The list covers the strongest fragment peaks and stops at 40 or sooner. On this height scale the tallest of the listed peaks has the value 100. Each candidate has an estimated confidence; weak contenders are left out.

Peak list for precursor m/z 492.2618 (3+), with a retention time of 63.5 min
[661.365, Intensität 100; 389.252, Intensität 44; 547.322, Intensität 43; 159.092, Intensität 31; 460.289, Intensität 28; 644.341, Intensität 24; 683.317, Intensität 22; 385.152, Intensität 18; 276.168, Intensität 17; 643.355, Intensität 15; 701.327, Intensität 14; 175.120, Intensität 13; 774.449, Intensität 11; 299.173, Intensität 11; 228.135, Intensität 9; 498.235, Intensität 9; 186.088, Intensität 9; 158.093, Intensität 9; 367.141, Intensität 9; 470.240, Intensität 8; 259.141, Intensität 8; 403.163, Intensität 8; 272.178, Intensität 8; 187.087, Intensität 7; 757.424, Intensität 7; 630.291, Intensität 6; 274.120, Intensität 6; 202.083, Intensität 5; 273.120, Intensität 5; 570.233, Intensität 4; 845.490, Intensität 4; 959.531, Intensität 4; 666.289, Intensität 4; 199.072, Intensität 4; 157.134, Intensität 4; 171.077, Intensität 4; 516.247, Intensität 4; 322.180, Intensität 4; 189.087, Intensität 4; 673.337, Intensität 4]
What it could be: {"ESWINALNSAITR": "confident"}
Mods: none | Chemical formula: C64H103N19O21 | Protein's organism: Homo sapiens | Observed mass: 1473.764 Da | Order taken from the database: E1-W3
Identified fragments:
[661.365, Intensität 100 y6+; 389.252, Intensität 44 y3+; 547.322, Intensität 43 y5+; 159.092, Intensität 31 immonium W; 460.289, Intensität 28 y4+; 644.341, Intensität 24 y6-NH3+; 683.317, Intensität 22 b6-H2O+; 385.152, Intensität 18 b3-H2O+; 276.168, Intensität 17 y2+; 643.355, Intensität 15 y6-H2O+; 701.327, Intensität 14 b6+; 175.120, Intensität 13 y1+; 774.449, Intensität 11 y7+; 299.173, Intensität 11 internal-INA; 228.135, Intensität 9 internal-IN; 498.235, Intensität 9 b4-H2O+; 186.088, Intensität 9 internal-NA; 158.093, Intensität 9 y1-NH3+; 367.141, Intensität 9 unknown; 470.240, Intensität 8 unknown; 259.141, Intensität 8 y2-NH3+; 403.163, Intensität 8 b3+; 272.178, Intensität 8 unknown; 187.087, Intensität 7 unknown; 757.424, Intensität 7 y7-NH3+; 630.291, Intensität 6 b5+; 274.120, Intensität 6 internal-SW; 202.083, Intensität 5 internal-NS; 273.120, Intensität 5 internal-NSA; 570.233, Intensität 4 unknown; 845.490, Intensität 4 y8+; 959.531, Intensität 4 y9+; 666.289, Intensität 4 unknown; 199.072, Intensität 4 b2-H2O+; 157.134, Intensität 4 unknown; 171.077, Intensität 4 unknown; 516.247, Intensität 4 b4+; 322.180, Intensität 4 y6-H2O++; 189.087, Intensität 4 a2+; 673.337, Intensität 4 a6+]

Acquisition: The biological material was derived from Homo sapiens. Protein digestion was performed with trypsin. These are HCD spectra.